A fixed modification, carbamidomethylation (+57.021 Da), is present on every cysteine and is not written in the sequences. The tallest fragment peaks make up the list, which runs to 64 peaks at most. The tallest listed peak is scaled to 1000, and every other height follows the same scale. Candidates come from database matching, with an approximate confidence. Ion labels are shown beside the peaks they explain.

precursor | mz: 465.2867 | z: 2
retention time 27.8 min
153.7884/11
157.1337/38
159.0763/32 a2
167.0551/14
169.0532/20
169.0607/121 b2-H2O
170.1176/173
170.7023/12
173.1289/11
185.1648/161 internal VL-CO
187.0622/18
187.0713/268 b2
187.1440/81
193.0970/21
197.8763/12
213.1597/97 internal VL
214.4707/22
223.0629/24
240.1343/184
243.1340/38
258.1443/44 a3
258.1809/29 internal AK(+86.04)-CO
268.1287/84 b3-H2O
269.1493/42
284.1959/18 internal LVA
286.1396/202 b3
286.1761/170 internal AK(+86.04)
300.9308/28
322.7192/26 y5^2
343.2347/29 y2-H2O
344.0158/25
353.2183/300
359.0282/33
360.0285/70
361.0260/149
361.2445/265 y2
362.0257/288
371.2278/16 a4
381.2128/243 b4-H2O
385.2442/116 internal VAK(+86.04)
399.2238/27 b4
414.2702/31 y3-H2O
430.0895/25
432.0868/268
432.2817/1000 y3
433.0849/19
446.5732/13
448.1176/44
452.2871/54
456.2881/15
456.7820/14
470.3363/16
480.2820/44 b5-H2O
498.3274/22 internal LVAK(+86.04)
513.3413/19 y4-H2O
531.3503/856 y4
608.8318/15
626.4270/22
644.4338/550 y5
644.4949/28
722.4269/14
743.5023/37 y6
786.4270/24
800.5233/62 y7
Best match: EGVLVAK(+86.04)K - highly likely, 85% or anything else - less likely, 15%
PTMs: hydroxyisobutyrylation on K7 | Formula: C42H76N10O13 | Monoisotopic mass: 928.5593 Da | Precursor error: -0.5 ppm | Cleavages seen: 6 of 7 | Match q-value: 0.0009 | Residues whose order the peaks leave open: K7-K8

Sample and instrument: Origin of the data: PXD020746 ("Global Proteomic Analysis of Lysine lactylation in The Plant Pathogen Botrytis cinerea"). Experimental condition: organism: Botrytis cinerea; strain: B05.10; material: mycelium; genotype: wild type; medium: YEPD; extract: anti-lactyllysine enriched tryptic peptides. The enzyme used for digestion was trypsin. MS/MS on Q Exactive HF, fragmentation by HCD.